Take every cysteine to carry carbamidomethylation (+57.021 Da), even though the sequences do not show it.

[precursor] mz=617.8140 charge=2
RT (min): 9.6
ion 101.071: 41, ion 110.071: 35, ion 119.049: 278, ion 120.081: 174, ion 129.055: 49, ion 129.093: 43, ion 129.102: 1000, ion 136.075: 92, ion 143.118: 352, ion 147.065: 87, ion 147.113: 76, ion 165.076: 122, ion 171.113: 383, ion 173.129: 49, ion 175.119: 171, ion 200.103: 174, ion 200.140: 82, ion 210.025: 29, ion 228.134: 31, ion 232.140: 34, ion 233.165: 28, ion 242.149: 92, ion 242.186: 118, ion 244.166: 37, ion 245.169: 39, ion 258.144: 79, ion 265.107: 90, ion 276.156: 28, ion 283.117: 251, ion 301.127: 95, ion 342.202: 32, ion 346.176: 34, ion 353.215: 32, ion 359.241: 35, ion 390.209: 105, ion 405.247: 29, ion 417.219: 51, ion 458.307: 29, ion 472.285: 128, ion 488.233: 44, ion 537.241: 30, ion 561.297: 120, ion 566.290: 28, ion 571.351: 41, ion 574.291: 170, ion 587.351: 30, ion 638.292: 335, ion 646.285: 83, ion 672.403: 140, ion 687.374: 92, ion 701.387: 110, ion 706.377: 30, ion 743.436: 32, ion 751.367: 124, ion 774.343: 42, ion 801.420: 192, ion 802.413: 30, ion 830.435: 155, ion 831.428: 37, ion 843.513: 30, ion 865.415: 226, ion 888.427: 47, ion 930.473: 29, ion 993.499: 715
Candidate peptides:
1. GLAQNLTM(ox)GTGR - 0.99
Formula: C49H87N17O18S | Precursor mass error: -0.1 ppm | Intensity explained: 32% | Precursor neutral mass: 1233.613 Da | Order not shown by the fragments: G1-L2, G9-T10
What each peak is: b2 171.113, a2 143.118, y6 638.292, y8 865.415, y8-CH4SO 801.420, y1 175.119, y6-CH4SO 574.291, y7 751.367, y4 390.209, y7-CH4SO 687.374, b3 242.149, y9-H2O²⁺ 488.233, imm(Q) 101.071, y2 232.140, y5 537.241

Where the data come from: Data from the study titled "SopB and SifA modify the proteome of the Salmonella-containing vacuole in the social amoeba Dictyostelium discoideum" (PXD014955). Organisms in this study: Dictyostelium discoideum and Salmonella enterica subsp. enterica serovar Typhimurium str. 14028S. Proteins were proteolysed with trypsin. How were the spectra acquired? On Q Exactive, using HCD.